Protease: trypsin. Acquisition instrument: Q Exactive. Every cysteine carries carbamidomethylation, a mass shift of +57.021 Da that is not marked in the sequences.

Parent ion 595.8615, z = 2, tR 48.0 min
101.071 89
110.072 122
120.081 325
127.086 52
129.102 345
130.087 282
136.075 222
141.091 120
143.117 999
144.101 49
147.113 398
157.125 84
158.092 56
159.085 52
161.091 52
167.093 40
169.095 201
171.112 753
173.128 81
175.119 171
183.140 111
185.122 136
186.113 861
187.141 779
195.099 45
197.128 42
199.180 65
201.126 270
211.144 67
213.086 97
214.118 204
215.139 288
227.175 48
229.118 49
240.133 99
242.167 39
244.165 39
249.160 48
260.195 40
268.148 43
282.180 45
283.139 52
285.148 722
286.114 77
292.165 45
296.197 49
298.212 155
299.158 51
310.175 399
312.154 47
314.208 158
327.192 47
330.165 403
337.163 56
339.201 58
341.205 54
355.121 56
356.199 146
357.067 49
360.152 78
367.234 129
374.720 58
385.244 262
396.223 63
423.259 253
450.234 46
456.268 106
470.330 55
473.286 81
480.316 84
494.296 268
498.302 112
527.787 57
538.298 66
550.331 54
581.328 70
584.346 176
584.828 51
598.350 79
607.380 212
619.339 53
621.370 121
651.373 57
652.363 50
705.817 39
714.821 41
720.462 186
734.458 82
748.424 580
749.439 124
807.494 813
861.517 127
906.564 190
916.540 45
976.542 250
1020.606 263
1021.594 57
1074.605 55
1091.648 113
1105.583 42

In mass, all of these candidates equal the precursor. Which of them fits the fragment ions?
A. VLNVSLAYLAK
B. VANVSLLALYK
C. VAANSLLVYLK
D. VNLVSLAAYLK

B

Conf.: 99%
Assigned peaks: 147.113 = y1 | 310.175 = y2 | 423.259 = y3 | 494.296 = y4 | 607.380 = y5 | 720.462 = y6 | 807.494 = y7 | 906.564 = y8 | 1020.606 = y9 | 1091.648 = y10 | 171.112 = b2 | 129.102 = y1-H2O | 130.087 = y1-NH3 | 292.165 = y2-H2O | 143.117 = a2 | 296.197 = int. SLL-H2O | 298.212 = int. LLA | 314.208 = int. SLL | 385.244 = int. SLLA | 136.075 = Imm-Y